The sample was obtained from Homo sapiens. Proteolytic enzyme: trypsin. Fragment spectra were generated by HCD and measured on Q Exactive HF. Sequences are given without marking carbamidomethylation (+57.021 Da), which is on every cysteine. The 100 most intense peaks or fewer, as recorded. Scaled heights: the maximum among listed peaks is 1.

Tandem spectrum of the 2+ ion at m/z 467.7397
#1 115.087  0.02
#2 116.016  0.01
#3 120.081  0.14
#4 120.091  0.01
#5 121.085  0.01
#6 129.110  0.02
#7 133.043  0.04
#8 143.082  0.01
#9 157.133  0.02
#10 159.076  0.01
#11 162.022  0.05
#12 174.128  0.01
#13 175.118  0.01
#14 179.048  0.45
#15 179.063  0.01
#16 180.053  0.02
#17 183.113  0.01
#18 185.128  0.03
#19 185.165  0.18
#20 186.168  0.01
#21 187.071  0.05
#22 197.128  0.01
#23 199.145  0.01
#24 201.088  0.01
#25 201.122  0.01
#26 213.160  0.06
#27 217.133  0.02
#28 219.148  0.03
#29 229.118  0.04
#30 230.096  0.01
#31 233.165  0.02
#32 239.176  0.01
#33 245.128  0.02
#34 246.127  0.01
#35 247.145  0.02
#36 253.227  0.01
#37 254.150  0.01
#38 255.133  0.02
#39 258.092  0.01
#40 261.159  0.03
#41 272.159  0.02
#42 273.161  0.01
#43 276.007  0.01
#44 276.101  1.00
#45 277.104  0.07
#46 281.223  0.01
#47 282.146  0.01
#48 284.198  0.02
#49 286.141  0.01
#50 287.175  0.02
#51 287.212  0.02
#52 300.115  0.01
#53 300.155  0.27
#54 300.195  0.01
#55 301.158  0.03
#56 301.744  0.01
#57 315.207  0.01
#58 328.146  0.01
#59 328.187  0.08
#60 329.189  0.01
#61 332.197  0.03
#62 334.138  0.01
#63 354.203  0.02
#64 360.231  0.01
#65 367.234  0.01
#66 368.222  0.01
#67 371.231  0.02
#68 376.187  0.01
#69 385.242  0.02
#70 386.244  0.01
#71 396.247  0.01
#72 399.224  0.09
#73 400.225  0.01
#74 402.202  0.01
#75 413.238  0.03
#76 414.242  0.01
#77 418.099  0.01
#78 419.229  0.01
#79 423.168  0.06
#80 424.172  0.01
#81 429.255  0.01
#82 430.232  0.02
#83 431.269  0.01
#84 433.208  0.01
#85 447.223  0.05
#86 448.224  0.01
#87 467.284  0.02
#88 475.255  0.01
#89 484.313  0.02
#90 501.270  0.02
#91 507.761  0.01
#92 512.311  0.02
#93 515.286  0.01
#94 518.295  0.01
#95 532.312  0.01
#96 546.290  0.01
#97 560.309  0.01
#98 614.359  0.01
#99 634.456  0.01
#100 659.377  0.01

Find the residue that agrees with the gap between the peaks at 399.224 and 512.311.
The gap is 113.087, which matches leucine or isoleucine (L/I), residue mass 113.084.

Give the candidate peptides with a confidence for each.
{"VLDALFPC": "98%"}

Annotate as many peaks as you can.
120.081	imm F
121.085	imm F isotope
133.043	imm C(cam)
157.133	AL-CO internal
159.076	DA-CO internal
179.048	y1
180.053	y1 isotope
185.128	AL internal
185.165	a2
186.168	a2 isotope
187.071	DA internal
201.122	LD-CO internal
213.160	b2
217.133	FP-CO internal
229.118	LD internal
233.165	LF-CO internal
245.128	FP internal
258.092	y2-H2O
261.159	LF internal
276.101	y2
277.104	y2 isotope
300.155	LDA internal
300.195	a3
301.158	LDA internal isotope
328.187	b3
329.189	b3 isotope
332.197	ALF internal
371.231	a4
399.224	b4
400.225	b4 isotope
413.238	LDAL internal
414.242	LDAL internal isotope
423.168	y3
424.172	y3 isotope
447.223	DALF internal
448.224	DALF internal isotope
484.313	a5
512.311	b5
659.377	b6

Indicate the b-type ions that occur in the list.
b2, b3, b4, b5 and b6.

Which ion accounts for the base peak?
m/z 276.101 is y2: the last 2 residues (PC), charge 1+.

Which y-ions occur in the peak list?
y1, y2 and y3.

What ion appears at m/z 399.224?
mz=399.224; ion=b4; description=the first 4 residues (VLDA), charge 1+